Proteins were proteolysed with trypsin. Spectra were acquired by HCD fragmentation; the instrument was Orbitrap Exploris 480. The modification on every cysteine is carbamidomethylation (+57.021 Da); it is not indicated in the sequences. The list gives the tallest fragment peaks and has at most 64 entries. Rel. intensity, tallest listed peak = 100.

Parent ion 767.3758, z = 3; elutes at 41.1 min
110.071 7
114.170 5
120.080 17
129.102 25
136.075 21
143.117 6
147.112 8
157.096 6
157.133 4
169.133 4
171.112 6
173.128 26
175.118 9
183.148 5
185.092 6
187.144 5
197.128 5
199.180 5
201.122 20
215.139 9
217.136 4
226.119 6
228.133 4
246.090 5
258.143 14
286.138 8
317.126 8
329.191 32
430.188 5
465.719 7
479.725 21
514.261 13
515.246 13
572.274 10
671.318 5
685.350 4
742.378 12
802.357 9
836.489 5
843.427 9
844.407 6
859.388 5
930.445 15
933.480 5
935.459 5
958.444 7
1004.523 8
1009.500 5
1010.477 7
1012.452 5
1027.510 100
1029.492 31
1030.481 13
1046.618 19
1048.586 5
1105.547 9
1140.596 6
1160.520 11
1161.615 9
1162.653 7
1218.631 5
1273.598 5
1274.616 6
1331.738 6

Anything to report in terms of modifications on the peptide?
Nope.

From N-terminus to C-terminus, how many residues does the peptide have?
Residue count: 23.

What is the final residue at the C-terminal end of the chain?
Residue: arginine (R).

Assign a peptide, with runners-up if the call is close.
* CDKPVAMVGAMLPSTGLGADGPR, probability 99%

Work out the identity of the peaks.
internal VG-CO = 129.10 | internal VA-CO = 143.12 | internal VG = 157.10 | internal PV-CO = 169.13 | internal VA = 171.11 | y1 = 175.12 | internal PS = 185.09 | internal PV = 197.13 | internal VGA = 228.13 | internal PST = 286.14 | y3 = 329.19 | b9++ = 479.73 | y11++ = 514.26 | b10++ = 515.25 | y6 = 572.27 | b6 = 671.32 | y7 = 685.35 | y8 = 742.38 | b7 = 802.36 | y9 = 843.43 | y10 = 930.45 | b9 = 958.44 | y21-NH3++ = 1004.52 | y11-H2O = 1009.50 | y11-NH3 = 1010.48 | b10-NH3 = 1012.45 | y11 = 1027.51 | b10 = 1029.49 | y12 = 1140.60 | b11 = 1160.52 | b12 = 1273.60

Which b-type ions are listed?
b6, b7, b9, b10, b11 and b12.

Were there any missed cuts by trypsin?
The peptide contains none.

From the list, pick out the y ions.
y1, y3, y6, y7, y8, y9, y10, y11 and y12.

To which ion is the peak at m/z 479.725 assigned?
At m/z 479.725: b9++, corresponding to the first 9 residues (CDKPVAMVG), charge 2+.